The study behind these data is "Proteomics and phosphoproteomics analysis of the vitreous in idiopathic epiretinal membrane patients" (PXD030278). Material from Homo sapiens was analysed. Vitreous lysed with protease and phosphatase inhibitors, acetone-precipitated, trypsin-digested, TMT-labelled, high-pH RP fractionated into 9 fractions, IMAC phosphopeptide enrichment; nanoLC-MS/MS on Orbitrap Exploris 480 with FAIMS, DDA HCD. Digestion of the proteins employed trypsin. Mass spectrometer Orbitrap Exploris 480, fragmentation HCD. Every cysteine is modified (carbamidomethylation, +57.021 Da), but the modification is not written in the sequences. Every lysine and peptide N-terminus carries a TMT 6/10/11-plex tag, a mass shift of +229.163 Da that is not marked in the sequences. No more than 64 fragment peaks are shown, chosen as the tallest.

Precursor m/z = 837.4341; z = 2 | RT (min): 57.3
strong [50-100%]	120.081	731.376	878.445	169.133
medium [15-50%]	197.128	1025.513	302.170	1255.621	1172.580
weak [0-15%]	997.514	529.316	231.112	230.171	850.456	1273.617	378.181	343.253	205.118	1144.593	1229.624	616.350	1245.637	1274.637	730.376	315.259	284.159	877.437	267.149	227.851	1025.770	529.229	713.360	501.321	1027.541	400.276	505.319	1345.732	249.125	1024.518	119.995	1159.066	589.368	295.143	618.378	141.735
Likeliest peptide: IGESDFFFTVPVS
How sure: 0.99
Next best: n/a
PTMs: only the fixed ones | Theoretical neutral mass: 1672.8551 Da | Share of listed intensity explained: 91% | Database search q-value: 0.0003 | Source protein: Retinol-binding protein 3 (RBP3, P10745) | Taxon: Homo sapiens | Observed mass: 1672.854 Da | Peptide ends: one end was not made by the enzyme
Interpreted peaks: 120.08 immonium F, 169.13 int VP-CO, 197.13 int VP, 205.12 y2, 230.17 tag ion, 231.11 int FT-H2O, 249.13 int FT, 267.15 int FF-CO, 284.16 y3-H2O, 295.14 int FF, 302.17 y3, 315.26 a1, 343.25 b1, 400.28 b2, 501.32 a3, 529.32 b3, 616.35 b4, 713.36 b5-H2O, 731.38 b5, 878.45 b6, 997.51 a7, 1025.51 b7, 1144.59 a8, 1172.58 b8, 1245.64 a9, 1255.62 b9-H2O, 1273.62 b9